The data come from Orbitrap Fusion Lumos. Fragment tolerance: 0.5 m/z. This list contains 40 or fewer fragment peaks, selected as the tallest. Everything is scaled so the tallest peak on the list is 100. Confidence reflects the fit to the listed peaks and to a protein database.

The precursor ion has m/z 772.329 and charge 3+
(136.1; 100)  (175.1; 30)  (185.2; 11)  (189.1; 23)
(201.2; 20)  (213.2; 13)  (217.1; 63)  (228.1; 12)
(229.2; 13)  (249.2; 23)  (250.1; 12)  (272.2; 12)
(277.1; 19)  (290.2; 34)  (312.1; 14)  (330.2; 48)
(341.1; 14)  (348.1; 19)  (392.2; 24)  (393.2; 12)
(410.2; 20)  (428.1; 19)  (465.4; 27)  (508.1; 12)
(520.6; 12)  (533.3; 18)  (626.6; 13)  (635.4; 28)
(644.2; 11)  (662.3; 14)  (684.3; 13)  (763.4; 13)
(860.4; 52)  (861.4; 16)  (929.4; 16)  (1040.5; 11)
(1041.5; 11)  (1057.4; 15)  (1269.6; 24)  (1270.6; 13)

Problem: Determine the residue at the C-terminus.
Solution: R, that is, arginine.

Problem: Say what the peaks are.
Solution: y1 +R 175.1, y2 +D 290.2, y4 +QD 533.3, y5 +E 662.3, y6 +T 763.4, y7 +P 860.4, y11++ 684.3, b2 +SE 217.1, b3 +L 330.2, y2-H2O 272.2, y8-H3PO4 929.4, y9-H3PO4 1057.4, y11-H3PO4 1269.6, y11-H3PO4++ 635.4, b3-H2O 312.1, a2 189.1, Y immonium 136.1, y7 isotope 861.4

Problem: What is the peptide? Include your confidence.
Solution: SELYLDLNPDQS[Phospho]PTEQDDR (prob. 0.99)

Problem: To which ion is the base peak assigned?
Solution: The annotation at m/z 136.1 is Y immonium, which stands for the immonium ion of tyrosine.

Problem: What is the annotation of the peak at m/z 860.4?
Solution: m/z 860.4 is y7: the last 7 residues (PTEQDDR), charge 1+.

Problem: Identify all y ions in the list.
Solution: y1, y2, y4, y5, y6, y7 and y11.